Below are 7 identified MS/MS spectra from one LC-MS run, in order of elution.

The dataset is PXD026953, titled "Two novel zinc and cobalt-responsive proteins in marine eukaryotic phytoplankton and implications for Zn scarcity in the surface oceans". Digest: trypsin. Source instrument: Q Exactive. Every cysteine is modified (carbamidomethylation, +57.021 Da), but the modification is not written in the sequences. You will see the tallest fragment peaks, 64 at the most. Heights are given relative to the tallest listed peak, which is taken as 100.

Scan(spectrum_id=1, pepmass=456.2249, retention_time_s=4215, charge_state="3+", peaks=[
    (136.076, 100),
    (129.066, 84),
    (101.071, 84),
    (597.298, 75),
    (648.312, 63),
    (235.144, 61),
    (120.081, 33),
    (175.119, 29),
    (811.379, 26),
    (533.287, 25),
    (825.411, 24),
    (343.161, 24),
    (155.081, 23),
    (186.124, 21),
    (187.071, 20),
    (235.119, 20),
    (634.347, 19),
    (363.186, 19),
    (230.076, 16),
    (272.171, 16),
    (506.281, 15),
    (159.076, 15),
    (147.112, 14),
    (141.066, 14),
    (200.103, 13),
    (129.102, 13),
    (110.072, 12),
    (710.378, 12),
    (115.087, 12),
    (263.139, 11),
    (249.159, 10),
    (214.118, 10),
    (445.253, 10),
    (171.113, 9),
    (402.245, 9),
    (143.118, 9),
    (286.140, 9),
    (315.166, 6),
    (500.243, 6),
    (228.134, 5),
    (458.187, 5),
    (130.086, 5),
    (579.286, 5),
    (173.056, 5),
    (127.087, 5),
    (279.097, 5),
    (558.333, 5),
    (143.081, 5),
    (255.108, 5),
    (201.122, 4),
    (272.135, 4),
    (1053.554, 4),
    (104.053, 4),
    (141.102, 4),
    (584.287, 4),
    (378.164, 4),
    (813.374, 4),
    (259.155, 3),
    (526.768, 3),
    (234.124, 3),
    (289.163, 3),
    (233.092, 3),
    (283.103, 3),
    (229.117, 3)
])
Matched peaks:
y1: 147.112
y3: 363.186
y4: 500.243
y5: 597.298
y6: 710.378
y7: 825.411
y10++: 526.768
y11++: 584.287
b2: 129.066
b3: 200.103
y1-H2O: 129.102
y1-NH3: 130.086
y5-H2O: 579.286
a2: 101.071
int GGL: 228.134
int DGG: 230.076
int GLD: 286.140
int DGGL: 343.161
immonium H: 110.072
Possible peptides:
1) GAADGGLDIPHSEK [99%]
Theoretical neutral mass: 1365.6525 Da
Bonds covered: 9 of 13
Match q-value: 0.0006
Residues whose order the peaks leave open: G1-A2, G5-L7, S12-E13

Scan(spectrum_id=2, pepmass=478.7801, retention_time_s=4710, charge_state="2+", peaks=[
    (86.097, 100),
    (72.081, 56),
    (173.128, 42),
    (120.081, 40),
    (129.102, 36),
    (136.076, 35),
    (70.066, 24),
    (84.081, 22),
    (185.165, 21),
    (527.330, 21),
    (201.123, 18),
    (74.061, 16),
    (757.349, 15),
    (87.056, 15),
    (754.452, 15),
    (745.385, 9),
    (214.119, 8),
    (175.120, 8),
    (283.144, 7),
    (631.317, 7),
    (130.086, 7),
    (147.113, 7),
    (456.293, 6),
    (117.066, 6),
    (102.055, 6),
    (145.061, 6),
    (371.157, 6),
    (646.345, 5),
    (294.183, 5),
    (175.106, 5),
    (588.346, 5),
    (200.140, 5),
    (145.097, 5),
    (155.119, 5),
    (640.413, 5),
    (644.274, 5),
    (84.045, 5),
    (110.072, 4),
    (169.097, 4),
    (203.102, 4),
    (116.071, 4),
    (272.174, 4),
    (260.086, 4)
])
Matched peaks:
y1: 175.120
y2: 272.174
y4: 456.293
y5: 527.330
y6: 640.413
y7: 754.452
b2: 203.102
a1: 74.061
a2: 175.106
immonium P: 70.066
immonium L/I: 86.097
immonium N: 87.056
Possible peptides:
1) TTNLAALPR [99%]
Theoretical neutral mass: 955.5451 Da
Bonds covered: 6 of 8
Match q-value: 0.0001
Residues whose order the peaks leave open: A6-L7

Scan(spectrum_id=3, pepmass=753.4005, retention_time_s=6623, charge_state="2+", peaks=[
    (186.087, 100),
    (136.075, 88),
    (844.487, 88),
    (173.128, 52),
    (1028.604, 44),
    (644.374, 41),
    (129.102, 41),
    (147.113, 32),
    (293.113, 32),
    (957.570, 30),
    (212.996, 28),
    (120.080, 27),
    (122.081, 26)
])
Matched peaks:
y1: 147.113
y7: 644.374
y9: 844.487
y10: 957.570
y11: 1028.604
b2: 186.087
y1-H2O: 129.102
int YE: 293.113
immonium Y: 136.075
Possible peptides:
1) ANYEAITVANVAAAK [90%]
Theoretical neutral mass: 1504.7886 Da
Bonds covered: 6 of 14
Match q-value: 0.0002
Residues whose order the peaks leave open: A1-N2, Y3-E4, T7-V8, A9-A14

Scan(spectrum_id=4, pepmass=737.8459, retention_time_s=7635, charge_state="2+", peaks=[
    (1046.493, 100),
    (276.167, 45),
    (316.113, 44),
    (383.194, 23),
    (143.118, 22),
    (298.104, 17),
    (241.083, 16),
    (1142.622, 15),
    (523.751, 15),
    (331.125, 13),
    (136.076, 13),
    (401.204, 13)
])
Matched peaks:
y2: 276.167
y9: 1046.493
y9++: 523.751
b3: 316.113
b2-H2O: 241.083
b3-H2O: 298.104
Possible peptides:
1) EEGIPGLCDIDTR [90%]
Theoretical neutral mass: 1473.6770 Da
Bonds covered: 3 of 12
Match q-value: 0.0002
Residues whose order the peaks leave open: E1-G3, P5-D11, T12-R13

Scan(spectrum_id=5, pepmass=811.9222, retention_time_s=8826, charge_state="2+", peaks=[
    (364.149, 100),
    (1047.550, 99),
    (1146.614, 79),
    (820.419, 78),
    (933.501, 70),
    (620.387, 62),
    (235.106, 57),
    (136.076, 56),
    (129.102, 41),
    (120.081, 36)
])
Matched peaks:
y8: 820.419
y9: 933.501
y10: 1047.550
y11: 1146.614
b2: 235.106
b3: 364.149
immonium Y: 136.076
Possible peptides:
1) YAEIVNLTLGDGTTR [90%]
Theoretical neutral mass: 1621.8312 Da
Bonds covered: 6 of 14
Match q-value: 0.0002
Residues whose order the peaks leave open: Y1-A2, T8-R15

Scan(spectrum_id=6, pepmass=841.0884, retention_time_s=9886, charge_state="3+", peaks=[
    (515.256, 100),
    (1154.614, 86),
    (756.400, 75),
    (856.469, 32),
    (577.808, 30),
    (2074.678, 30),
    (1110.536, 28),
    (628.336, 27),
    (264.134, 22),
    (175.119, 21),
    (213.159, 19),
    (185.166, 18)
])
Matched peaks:
y1: 175.119
y5: 515.256
y6: 628.336
y7: 756.400
y11: 1154.614
y11++: 577.808
b2: 213.159
a2: 185.166
Possible peptides:
1) IVFTEEEGIDYAPTTVQLPGGER [90%]
Theoretical neutral mass: 2520.2384 Da
Bonds covered: 6 of 22
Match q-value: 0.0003
Residues whose order the peaks leave open: I1-V2, F3-A12, P13-V16, P19-E22

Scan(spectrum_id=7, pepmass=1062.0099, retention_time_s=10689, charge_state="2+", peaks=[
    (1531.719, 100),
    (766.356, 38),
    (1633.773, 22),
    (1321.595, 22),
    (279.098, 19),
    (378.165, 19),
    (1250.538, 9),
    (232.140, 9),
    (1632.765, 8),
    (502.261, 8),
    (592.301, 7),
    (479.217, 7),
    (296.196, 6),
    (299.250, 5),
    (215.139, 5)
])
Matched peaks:
y2: 232.140
y11: 1250.538
y12: 1321.595
y14: 1531.719
y14++: 766.356
b2: 279.098
b3: 378.165
b5: 592.301
b14: 1632.765
int LT: 215.139
Possible peptides:
1) YDVLTPLAQCLTQESGDGR [90%]
Theoretical neutral mass: 2122.0001 Da
Bonds covered: 7 of 18
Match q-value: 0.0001
Residues whose order the peaks leave open: Y1-D2, L4-T5, P6-L7, Q9-E14, S15-D17, G18-R19